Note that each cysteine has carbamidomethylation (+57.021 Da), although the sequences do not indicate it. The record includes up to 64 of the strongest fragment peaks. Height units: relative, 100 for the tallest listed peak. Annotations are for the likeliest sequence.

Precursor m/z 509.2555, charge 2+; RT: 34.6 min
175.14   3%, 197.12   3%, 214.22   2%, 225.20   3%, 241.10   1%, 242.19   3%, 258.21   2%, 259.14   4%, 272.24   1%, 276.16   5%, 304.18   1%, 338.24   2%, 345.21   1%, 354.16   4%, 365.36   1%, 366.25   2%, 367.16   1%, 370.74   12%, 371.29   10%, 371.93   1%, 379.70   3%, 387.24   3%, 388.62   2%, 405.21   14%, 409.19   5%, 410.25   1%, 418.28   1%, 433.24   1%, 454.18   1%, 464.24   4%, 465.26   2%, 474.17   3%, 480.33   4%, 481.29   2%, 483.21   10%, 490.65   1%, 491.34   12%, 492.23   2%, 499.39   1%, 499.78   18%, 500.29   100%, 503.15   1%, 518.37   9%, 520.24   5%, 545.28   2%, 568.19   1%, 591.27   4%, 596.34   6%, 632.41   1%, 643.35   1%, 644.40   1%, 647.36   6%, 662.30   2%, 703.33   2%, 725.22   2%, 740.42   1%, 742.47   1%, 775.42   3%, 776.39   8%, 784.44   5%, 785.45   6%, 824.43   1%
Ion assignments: y2 at 276.16 | y3 at 405.21 | y4 at 518.37 | y5 at 647.36 | y6 at 776.39 | b2 at 242.19 | b3 at 371.29 | y2-NH3 at 259.14 | y3-H2O at 387.24 | b2-NH3 at 225.20 | b3-NH3 at 354.16 | b4-NH3 at 483.21 | b5-NH3 at 596.34 | a2 at 214.22 | prec-H2O²⁺ at 499.78
Rank 1: QIEELEEK
Estimated probability: 99%
Modifications: none
Formula: C43H72N10O18
Calculated mass: 1016.5026 Da
Mass error: -6.0 ppm
Matched intensity: 33%
Protein: WIBG Mago-binding domain-containing protein (AB1Y20_016463, A0AB34IFY5)
Protein positions: 219-226
Stretches of unproven order: Q1-I2, E7-K8

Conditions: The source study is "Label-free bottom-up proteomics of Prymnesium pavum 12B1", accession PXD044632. Organism: Prymnesium parvum. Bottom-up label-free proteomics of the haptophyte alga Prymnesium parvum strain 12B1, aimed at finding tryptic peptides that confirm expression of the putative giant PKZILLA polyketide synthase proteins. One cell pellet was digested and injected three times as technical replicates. The sample: strain: 12B1; material: lyophilized cell pellet; extract: tryptic peptides (urea/SDS lysate). Protease used: trypsin. Spectra from Orbitrap Fusion, fragmentation method CID. Fragment m/z values are accurate only to about 0.5.